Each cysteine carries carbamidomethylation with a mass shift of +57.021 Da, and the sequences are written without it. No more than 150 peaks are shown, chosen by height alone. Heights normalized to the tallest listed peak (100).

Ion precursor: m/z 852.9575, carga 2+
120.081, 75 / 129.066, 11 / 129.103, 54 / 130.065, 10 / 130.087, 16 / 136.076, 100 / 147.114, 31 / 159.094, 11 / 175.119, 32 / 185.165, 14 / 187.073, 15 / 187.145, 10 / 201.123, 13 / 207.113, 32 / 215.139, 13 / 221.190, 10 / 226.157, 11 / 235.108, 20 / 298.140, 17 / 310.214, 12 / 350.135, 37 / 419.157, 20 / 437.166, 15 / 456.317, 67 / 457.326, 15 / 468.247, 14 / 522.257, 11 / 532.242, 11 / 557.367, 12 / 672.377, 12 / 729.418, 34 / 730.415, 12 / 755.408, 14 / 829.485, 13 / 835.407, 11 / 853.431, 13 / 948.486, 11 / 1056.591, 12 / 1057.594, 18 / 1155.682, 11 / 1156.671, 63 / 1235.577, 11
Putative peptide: YADSIVDLVGDTPLVK (confident, 99%)
Modified residues: none
Formula: C77H125N17O26
Mass error: +1.3 ppm
Bond coverage: 8 of 15
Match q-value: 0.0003
Residues whose order the peaks leave open: Y1-A2, I5-V6, D7-V9, G10-D11, P13-V15
Peak identities: 147.114 y(1), 456.317 y(4), 557.367 y(5), 729.418 y(7), 1056.591 y(10), 235.108 b(2), 350.135 b(3), 437.166 b(4), 129.103 y(1)-H2O, 130.087 y(1)-NH3, 419.157 b(4)-H2O, 532.242 b(5)-H2O, 207.113 a(2), 187.073 internal-AD, 201.123 internal-SI, 310.214 internal-PLV, 136.076 immonium Y, 730.415 y(7) 13C

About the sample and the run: The analysed material came from Microbacterium sp. Conditions of this sample: strain: HG3. Digestion of the proteins employed trypsin. Acquisition instrument: Q Exactive HF.